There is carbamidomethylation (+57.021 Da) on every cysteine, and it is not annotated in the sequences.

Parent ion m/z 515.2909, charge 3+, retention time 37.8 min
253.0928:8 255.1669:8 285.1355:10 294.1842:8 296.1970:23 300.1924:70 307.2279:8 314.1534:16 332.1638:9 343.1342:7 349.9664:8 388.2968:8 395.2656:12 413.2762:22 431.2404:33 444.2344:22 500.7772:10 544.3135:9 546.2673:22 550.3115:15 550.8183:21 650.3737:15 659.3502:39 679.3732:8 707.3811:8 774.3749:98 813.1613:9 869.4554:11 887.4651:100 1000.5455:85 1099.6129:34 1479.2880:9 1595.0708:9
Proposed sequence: MLSLVLLDIDHFK
Estimated confidence: secure
Modifications: none
Theoretical neutral mass: 1542.8480 Da
Intensity explained: 82%
Bond coverage: 10 of 12
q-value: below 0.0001
Protein: diguanylate cyclase (MXAN_4029, Q1D565)
Location: 162-174
Organism: Myxococcus xanthus
Residues whose order the peaks leave open: M1-L2, F12-K13
Peak identities:
m/z 253.0928: DH internal
m/z 285.1355: HF internal
m/z 294.1842: y2
m/z 300.1924: SLV internal
m/z 314.1534: b3-18
m/z 332.1638: b3
m/z 413.2762: LSLV internal
m/z 431.2404: y3
m/z 444.2344: y7^2
m/z 500.7772: y8^2
m/z 544.3135: b5
m/z 546.2673: y4
m/z 550.3115: y9^2
m/z 650.3737: y11^2
m/z 659.3502: y5
m/z 774.3749: y6
m/z 869.4554: y7-18
m/z 887.4651: y7
m/z 1000.5455: y8
m/z 1099.6129: y9

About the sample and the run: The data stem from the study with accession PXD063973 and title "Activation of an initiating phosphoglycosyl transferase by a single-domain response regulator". Source species: Myxococcus xanthus DK 1622. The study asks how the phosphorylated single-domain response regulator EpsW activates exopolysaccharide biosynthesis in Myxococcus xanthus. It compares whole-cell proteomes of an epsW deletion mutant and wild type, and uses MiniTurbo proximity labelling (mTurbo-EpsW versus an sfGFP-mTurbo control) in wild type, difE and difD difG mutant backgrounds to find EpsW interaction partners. Experimental condition: strain: DK1622 background; material: cells. Protease: trypsin. MS2 spectra: HCD, acquired on Orbitrap Exploris 480.